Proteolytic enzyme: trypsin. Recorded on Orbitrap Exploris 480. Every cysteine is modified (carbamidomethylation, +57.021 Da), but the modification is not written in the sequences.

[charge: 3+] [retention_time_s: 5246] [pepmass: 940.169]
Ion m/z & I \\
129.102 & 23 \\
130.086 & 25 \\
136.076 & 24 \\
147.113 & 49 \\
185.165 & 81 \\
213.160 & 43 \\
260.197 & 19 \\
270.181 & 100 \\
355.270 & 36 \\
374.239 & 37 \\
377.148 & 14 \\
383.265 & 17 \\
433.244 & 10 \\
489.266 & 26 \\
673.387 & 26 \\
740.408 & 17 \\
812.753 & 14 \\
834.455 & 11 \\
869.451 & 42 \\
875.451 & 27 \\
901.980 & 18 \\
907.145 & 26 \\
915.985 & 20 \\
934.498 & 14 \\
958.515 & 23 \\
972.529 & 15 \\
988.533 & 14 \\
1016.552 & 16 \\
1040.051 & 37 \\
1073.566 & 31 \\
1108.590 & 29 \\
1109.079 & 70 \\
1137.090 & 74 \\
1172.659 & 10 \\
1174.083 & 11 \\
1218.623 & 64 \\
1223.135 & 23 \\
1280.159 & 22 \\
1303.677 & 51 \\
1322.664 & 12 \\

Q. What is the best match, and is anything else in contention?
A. VLGLYGHYIRPQVGNYLSDAIDNIK
Conf.: 99%

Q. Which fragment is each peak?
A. 129.102 y1-H2O; 130.086 y1-NH3; 136.076 imm Y; 147.113 y1; 185.165 a2; 213.160 b2; 260.197 y2; 270.181 b3; 355.270 a4; 374.239 y3; 383.265 b4; 489.266 y4; 673.387 y6; 740.408 b7; 834.455 b15^2; 869.451 y23^3; 875.451 y8; 901.980 y16^2; 907.145 y24^3; 915.985 b16^2; 934.498 precursor-NH3^3; 958.515 y17^2; 972.529 b17^2; 988.533 y9; 1016.552 b9; 1040.051 y18^2; 1073.566 b19^2; 1108.590 y19^2; 1109.079 b20^2; 1137.090 y20^2; 1172.659 b10; 1218.623 y21^2; 1223.135 b22^2; 1280.159 b23^2; 1303.677 y23^2; 1322.664 y12